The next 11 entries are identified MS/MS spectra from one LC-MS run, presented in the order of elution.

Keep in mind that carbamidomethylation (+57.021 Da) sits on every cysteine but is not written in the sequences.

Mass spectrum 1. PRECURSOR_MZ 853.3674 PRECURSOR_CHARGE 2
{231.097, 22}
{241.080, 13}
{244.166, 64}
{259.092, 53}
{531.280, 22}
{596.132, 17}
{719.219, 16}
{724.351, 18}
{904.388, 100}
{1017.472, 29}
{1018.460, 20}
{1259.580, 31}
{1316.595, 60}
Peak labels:
| m/z | ion |
|---|---|
| 231.10 | a2 |
| 241.08 | b2-H2O |
| 244.17 | y2 |
| 259.09 | b2 |
| 531.28 | y5 |
| 904.39 | y8 |
| 1017.47 | y9 |
| 1259.58 | y12 |
| 1316.60 | y13 |
Ranking:
1. EEMGGGQIDEETGEPK	90%
Protein: Uncharacterized protein (Bd3010, Q6MIY4)

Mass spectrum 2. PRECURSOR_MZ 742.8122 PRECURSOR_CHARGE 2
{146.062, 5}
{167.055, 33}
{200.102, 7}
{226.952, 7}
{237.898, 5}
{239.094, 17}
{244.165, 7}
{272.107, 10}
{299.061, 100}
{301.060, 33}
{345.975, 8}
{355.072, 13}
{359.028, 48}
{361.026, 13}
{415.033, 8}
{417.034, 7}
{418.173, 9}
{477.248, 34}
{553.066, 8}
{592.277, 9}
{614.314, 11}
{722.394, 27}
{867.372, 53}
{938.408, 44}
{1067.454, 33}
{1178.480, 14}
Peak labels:
| m/z | ion |
|---|---|
| 272.11 | b3-H2O |
| 418.17 | b4 |
| 477.25 | y4 |
| 592.28 | y5 |
| 867.37 | y8 |
| 938.41 | y9 |
| 1067.45 | y10 |
| 1178.48 | y11-NH3 |
Ranking:
1. MSAQEAGSMDGCLK	90%
Protein: 3-deoxy-manno-octulosonate cytidylyltransferase (kdsB, Q6MPP1)

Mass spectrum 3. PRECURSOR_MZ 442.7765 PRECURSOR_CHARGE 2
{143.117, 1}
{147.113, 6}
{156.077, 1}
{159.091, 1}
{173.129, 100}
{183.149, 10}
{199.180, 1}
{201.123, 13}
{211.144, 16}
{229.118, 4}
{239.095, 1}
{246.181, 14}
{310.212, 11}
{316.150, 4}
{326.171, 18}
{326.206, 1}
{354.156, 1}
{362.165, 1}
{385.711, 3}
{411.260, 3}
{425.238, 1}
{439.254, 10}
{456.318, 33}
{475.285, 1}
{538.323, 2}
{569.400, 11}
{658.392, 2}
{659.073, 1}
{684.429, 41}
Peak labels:
| m/z | ion |
|---|---|
| 147.11 | y1 |
| 173.13 | a2 |
| 183.15 | internal-LP-CO |
| 201.12 | b2 |
| 211.14 | internal-LP |
| 229.12 | internal-ID |
| 246.18 | y2 |
| 310.21 | internal-PIV |
| 316.15 | b3 |
| 326.17 | internal-DLP |
| 439.25 | internal-IDLP |
| 456.32 | y4 |
| 569.40 | y5 |
| 684.43 | y6 |
Ranking:
1. SIDLPIVK	99%
Protein: Ribosomal-protein-alanine acetyltransferase (B9G79_06485, A0A1Z3N716)

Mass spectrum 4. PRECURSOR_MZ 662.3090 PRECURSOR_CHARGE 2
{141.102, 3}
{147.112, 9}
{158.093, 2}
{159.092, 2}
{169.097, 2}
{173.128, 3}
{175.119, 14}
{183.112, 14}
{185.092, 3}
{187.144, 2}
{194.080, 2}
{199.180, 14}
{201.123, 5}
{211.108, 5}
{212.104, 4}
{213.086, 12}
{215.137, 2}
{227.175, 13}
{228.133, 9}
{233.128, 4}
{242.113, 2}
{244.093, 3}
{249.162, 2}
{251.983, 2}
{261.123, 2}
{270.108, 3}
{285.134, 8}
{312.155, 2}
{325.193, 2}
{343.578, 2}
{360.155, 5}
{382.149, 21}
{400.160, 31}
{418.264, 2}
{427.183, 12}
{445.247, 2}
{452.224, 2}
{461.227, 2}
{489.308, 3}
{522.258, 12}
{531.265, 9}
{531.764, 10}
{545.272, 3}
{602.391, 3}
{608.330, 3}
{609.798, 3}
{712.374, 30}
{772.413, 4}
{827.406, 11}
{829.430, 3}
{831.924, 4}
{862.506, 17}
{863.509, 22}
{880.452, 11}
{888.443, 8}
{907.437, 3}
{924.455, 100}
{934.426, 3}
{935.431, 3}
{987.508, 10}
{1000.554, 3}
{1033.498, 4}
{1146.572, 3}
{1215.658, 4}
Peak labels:
| m/z | ion |
|---|---|
| 158.09 | y1-NH3 |
| 175.12 | y1 |
| 185.09 | internal-PD-CO |
| 213.09 | internal-PD |
| 285.13 | internal-FH |
| 360.16 | internal-PDF |
| 382.15 | b3-H2O |
| 400.16 | b3 |
| 452.22 | y3 |
| 522.26 | y8-H2O 2+ |
| 531.27 | y8 2+ |
| 531.76 | y8 2+ 13C |
| 712.37 | y5 |
| 827.41 | y6 |
| 924.46 | y7 |
Ranking:
1. DFHPDFIYNR	99%
Protein: Glutathionylspermidine synthase pre-ATP-grasp-like domain-containing protein (B9G79_01865, A0A1Z3N4T3)

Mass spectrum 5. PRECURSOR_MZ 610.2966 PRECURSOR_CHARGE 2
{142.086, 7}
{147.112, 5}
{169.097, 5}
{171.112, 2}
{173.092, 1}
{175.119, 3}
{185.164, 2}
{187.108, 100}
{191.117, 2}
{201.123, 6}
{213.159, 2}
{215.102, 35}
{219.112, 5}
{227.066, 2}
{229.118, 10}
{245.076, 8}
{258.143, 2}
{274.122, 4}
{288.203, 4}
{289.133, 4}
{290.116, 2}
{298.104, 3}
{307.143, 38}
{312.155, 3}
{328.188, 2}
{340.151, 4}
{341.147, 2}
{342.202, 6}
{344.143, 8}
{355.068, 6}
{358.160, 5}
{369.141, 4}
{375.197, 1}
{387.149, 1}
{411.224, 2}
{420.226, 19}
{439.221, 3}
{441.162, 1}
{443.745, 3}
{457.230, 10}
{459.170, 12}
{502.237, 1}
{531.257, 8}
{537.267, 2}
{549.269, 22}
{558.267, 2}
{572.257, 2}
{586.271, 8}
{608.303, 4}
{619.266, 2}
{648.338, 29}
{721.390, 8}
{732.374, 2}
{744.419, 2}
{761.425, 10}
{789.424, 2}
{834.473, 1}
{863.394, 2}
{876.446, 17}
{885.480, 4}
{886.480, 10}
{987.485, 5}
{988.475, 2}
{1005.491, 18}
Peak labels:
| m/z | ion |
|---|---|
| 147.11 | y1 |
| 185.16 | internal-IV-CO |
| 187.11 | a2 |
| 201.12 | internal-VE-CO |
| 213.16 | internal-IV |
| 215.10 | b2 |
| 227.07 | internal-ED-H2O |
| 229.12 | internal-VE |
| 245.08 | internal-ED |
| 274.12 | internal-IC |
| 289.13 | y2-H2O |
| 290.12 | y2-NH3 |
| 307.14 | y2 |
| 328.19 | internal-DIV |
| 340.15 | internal-EDI-H2O |
| 342.20 | internal-IVE |
| 344.14 | b3 |
| 358.16 | internal-EDI |
| 420.23 | y3 |
| 441.16 | b4-H2O |
| 457.23 | internal-VEDI |
| 459.17 | b4 |
| 531.26 | y4-H2O |
| 549.27 | y4 |
| 572.26 | b5 |
| 648.34 | y5 |
| 761.43 | y6 |
| 876.45 | y7 |
| 987.49 | y8-H2O |
| 1005.49 | y8 |
Ranking:
1. DVEDIVEICK	99%
Protein: RNA polymerase sigma-54 factor (B9G79_14300, A0A1Z3NAZ2)
Looks chimeric with: EADAILADFQK/2 at m/z 610.81, with b4 387.15, y4 537.27, y5 608.30, y6 721.39, y7 834.47

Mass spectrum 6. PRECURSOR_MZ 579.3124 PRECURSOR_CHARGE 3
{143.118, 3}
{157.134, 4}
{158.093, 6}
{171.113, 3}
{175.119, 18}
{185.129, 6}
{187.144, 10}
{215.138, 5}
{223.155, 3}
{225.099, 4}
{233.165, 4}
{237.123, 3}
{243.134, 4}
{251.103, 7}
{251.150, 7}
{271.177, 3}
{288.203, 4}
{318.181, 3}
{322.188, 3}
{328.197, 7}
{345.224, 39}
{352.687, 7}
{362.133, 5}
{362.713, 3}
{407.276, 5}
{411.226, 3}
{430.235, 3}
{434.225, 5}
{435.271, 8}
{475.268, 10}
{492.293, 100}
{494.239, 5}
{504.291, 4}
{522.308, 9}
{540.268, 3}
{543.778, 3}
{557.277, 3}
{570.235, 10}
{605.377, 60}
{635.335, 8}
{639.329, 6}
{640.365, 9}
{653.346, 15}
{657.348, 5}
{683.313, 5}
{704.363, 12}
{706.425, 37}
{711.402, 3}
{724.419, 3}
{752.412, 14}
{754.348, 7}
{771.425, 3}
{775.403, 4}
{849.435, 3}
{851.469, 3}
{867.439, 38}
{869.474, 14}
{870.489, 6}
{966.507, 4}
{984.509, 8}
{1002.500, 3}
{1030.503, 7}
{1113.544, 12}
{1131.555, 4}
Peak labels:
| m/z | ion |
|---|---|
| 143.12 | internal-GI-CO |
| 157.13 | a2 |
| 158.09 | y1-NH3 |
| 171.11 | internal-GI |
| 175.12 | y1 |
| 185.13 | b2 |
| 187.14 | internal-TL-CO |
| 215.14 | internal-TL |
| 223.16 | internal-LH-CO |
| 225.10 | internal-HS |
| 251.15 | internal-LH |
| 271.18 | y2-NH3 |
| 288.20 | y2 |
| 318.18 | internal-LFG |
| 322.19 | internal-ALH |
| 328.20 | y3-NH3 |
| 345.22 | y3 |
| 407.28 | a4 |
| 434.23 | b8 2+ |
| 435.27 | b4 |
| 475.27 | y4-NH3 |
| 492.29 | y4 |
| 504.29 | b5-H2O |
| 522.31 | b5 |
| 557.28 | b10-H2O 2+ |
| 605.38 | y5 |
| 635.34 | b6-H2O |
| 653.35 | b6 |
| 706.43 | y6 |
| 724.42 | a7 |
| 752.41 | b7 |
| 849.44 | b8-H2O |
| 851.47 | y7-H2O |
| 867.44 | b8 |
| 966.51 | y8-H2O |
| 984.51 | y8 |
| 1030.50 | b9 |
| 1113.54 | b10-H2O |
| 1131.56 | b10 |
Ranking:
1. LALHSMVDYTLFGIR	99%
Protein: Uncharacterized protein (B9G79_05660, A0A1Z3N6I4)

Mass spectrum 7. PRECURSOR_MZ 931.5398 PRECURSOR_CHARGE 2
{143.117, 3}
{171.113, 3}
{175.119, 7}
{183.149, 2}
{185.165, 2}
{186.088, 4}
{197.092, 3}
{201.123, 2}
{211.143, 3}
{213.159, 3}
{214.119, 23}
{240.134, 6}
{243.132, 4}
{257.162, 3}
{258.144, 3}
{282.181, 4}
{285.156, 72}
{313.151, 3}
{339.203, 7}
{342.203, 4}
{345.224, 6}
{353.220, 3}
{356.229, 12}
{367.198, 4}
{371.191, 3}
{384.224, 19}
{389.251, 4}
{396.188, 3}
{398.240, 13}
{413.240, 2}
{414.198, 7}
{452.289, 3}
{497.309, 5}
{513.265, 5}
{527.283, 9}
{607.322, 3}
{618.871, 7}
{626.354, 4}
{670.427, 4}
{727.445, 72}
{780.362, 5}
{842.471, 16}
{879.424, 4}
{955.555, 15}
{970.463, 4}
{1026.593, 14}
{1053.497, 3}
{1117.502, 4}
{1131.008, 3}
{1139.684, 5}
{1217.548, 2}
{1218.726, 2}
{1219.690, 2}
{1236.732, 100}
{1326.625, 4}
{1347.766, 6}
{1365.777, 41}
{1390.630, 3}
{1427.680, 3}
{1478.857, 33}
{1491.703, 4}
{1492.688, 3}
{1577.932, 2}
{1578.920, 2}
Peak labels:
| m/z | ion |
|---|---|
| 143.12 | internal-AV-CO |
| 171.11 | internal-AV |
| 175.12 | y1 |
| 183.15 | internal-PL-CO |
| 185.17 | internal-VI-CO |
| 186.09 | internal-NA |
| 197.09 | b2-NH3 |
| 211.14 | internal-PL |
| 213.16 | internal-VI |
| 214.12 | b2 |
| 243.13 | internal-IE |
| 257.16 | a3 |
| 282.18 | internal-PLA |
| 285.16 | b3 |
| 339.20 | internal-GPAL |
| 342.20 | internal-VIE |
| 356.23 | a4 |
| 367.20 | b4-NH3 |
| 384.22 | b4 |
| 389.25 | y3 |
| 398.24 | internal-NAVI |
| 413.24 | internal-AVIE |
| 497.31 | b5 |
| 618.87 | y12 2+ |
| 626.35 | b6 |
| 670.43 | y6 |
| 727.45 | y7 |
| 842.47 | y8 |
| 955.56 | y9 |
| 1026.59 | y10 |
| 1139.68 | y11 |
| 1218.73 | y12-H2O |
| 1236.73 | y12 |
| 1347.77 | y13-H2O |
| 1365.78 | y13 |
| 1478.86 | y14 |
| 1577.93 | y15 |
Ranking:
1. VNAVIEPLAIDGPALTIR	99%

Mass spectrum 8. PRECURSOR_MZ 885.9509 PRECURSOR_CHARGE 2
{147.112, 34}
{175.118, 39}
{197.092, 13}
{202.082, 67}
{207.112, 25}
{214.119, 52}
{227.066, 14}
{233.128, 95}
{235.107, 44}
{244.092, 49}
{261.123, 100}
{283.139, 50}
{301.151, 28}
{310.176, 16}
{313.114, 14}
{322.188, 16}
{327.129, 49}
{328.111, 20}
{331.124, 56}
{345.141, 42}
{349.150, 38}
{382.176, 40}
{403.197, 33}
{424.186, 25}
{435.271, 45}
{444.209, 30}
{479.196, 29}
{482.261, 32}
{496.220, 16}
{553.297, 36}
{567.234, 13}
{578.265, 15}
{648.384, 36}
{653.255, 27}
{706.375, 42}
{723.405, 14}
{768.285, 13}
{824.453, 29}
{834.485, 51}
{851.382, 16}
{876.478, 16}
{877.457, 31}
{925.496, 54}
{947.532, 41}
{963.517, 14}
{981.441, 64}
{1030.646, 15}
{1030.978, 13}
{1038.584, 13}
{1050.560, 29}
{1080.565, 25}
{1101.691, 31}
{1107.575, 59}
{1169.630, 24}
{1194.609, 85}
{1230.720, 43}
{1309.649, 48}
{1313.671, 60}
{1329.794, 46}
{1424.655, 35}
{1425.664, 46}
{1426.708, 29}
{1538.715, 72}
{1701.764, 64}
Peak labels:
| m/z | ion |
|---|---|
| 147.11 | y1 |
| 227.07 | b2-NH3 |
| 244.09 | b2 |
| 310.18 | y2 |
| 327.13 | b3-H2O |
| 328.11 | b3-NH3 |
| 345.14 | b3 |
| 482.26 | y4 |
| 553.30 | y5 |
| 706.38 | y7-NH3 |
| 723.41 | y7 |
| 824.45 | y8 |
| 925.50 | y9 |
| 1038.58 | y10 |
| 1169.63 | y11 |
| 1313.67 | y13 |
Ranking:
1. QDTLGSMLTTAVATAYK	98%
Protein: Glycosyltransferase (B9G79_14890, A0A1Z3NBD5)

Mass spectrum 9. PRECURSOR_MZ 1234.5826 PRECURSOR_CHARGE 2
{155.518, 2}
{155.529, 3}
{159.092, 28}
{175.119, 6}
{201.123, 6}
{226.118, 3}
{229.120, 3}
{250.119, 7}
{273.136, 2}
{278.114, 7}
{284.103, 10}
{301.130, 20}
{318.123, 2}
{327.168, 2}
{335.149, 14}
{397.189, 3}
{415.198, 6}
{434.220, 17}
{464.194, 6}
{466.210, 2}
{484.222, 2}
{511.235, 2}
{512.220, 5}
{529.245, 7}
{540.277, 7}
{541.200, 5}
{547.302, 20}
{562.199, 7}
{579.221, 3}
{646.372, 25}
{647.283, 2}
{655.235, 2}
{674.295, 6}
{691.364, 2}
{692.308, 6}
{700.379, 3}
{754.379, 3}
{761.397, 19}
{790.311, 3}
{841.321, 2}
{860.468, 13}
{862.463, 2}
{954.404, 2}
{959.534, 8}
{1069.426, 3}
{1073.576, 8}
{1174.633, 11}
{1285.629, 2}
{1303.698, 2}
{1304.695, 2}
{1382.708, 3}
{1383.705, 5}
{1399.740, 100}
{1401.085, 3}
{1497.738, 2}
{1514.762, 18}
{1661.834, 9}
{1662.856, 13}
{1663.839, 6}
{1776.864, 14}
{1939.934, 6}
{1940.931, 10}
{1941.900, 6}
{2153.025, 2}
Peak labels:
| m/z | ion |
|---|---|
| 159.09 | W immonium |
| 175.12 | y1 |
| 201.12 | a2 |
| 226.12 | internal-PQ |
| 229.12 | b2 |
| 250.12 | internal-NY-CO |
| 273.14 | internal-WN-CO |
| 278.11 | internal-NY |
| 301.13 | internal-WN |
| 318.12 | y2-NH3 |
| 327.17 | internal-PQT |
| 335.15 | y2 |
| 397.19 | b3-H2O |
| 415.20 | b3 |
| 434.22 | y3 |
| 464.19 | internal-WNY |
| 511.24 | b4-H2O |
| 512.22 | b4-NH3 |
| 529.25 | b4 |
| 540.28 | internal-PQTNV |
| 547.30 | y4 |
| 579.22 | internal-WNYD |
| 646.37 | y5 |
| 674.30 | b5-H2O |
| 691.36 | y12-H2O 2+ |
| 692.31 | b5 |
| 700.38 | y12 2+ |
| 761.40 | y6 |
| 790.31 | b6-NH3 |
| 860.47 | y7 |
| 954.40 | b7 |
| 959.53 | y8 |
| 1069.43 | b8 |
| 1073.58 | y9 |
| 1174.63 | y10 |
| 1382.71 | y12-NH3 |
| 1399.74 | y12 |
| 1497.74 | y13-NH3 |
| 1514.76 | y13 |
| 1661.83 | y14 |
| 1776.86 | y15 |
| 1939.93 | y16 |
| 1940.93 | y16 13C |
Ranking:
1. EVWNYDFDPQTNVVDVLVCR	99%

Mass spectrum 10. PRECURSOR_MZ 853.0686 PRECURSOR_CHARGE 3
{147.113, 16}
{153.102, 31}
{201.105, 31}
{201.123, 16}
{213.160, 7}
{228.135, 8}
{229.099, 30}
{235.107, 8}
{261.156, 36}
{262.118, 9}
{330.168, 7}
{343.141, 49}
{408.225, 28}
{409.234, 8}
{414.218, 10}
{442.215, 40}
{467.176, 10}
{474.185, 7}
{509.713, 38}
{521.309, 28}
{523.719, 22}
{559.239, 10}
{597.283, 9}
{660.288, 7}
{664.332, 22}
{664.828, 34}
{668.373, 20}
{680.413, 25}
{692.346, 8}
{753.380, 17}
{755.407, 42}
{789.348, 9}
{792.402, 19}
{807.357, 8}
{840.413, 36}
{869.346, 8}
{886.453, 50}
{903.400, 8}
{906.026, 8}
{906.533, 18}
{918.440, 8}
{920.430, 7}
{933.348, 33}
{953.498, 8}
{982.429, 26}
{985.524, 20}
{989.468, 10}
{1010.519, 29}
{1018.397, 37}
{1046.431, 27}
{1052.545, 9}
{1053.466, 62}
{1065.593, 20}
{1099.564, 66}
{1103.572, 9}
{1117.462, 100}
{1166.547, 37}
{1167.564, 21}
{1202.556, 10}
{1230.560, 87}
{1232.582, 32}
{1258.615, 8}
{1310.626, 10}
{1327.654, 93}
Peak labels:
| m/z | ion |
|---|---|
| 147.11 | y1 |
| 201.11 | internal-PM-CO |
| 201.12 | b2 |
| 229.10 | internal-PM |
| 235.11 | internal-SF |
| 261.16 | y2 |
| 262.12 | internal-FN |
| 408.23 | y3 |
| 442.22 | internal-PMNV |
| 467.18 | b8 2+ |
| 521.31 | y4 |
| 523.72 | b9 2+ |
| 559.24 | b10 2+ |
| 660.29 | internal-PMNVMS |
| 664.33 | y11 2+ |
| 664.83 | y11 2+ 13C |
| 668.37 | y5 |
| 755.41 | y6 |
| 869.35 | b8-CH4SO |
| 886.45 | y7 |
| 933.35 | b8 |
| 982.43 | b9-CH4SO |
| 985.52 | y8 |
| 1046.43 | b9 |
| 1053.47 | b10-CH4SO |
| 1099.56 | y9 |
| 1117.46 | b10 |
| 1166.55 | b11-CH4SO |
| 1202.56 | a11 |
| 1230.56 | b11 |
| 1310.63 | y11-NH3 |
| 1327.65 | y11 |
Ranking:
1. VTM(ox)GM(ox)HDELAIPMNVMSFLFNK	99%
Protein: Polyketide cyclase (Bd3652, Q6MHA0)

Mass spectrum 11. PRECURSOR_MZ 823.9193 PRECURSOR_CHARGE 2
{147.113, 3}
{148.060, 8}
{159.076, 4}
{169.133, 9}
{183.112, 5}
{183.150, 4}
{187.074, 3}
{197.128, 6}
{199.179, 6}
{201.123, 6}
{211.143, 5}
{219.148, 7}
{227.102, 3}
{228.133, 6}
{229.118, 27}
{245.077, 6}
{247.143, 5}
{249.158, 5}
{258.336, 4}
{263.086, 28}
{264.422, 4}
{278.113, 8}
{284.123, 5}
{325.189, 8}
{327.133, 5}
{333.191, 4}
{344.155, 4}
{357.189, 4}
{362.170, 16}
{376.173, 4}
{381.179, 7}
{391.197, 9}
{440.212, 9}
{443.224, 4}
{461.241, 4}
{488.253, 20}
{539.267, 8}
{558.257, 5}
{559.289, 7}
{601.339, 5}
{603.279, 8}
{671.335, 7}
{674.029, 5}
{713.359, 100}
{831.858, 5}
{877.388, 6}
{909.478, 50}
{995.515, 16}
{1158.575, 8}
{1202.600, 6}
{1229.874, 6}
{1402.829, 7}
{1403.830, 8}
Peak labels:
| m/z | ion |
|---|---|
| 148.06 | y1 |
| 228.13 | b2 |
| 245.08 | y2-H2O |
| 263.09 | y2 |
| 376.17 | y3 |
| 440.21 | b5-NH3 |
| 671.34 | b7 |
| 995.52 | b10 |
| 1158.58 | b11 |
Ranking:
1. INGTAVDPINYILDE	99%

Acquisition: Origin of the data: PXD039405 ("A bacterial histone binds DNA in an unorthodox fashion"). Sample details: organism: Bdellovibrio bacteriovorus; material: cells; extract: whole cell extract; method: Q Exactive, HCD, 120 min gradient. Protease: trypsin. Dissociation method: HCD.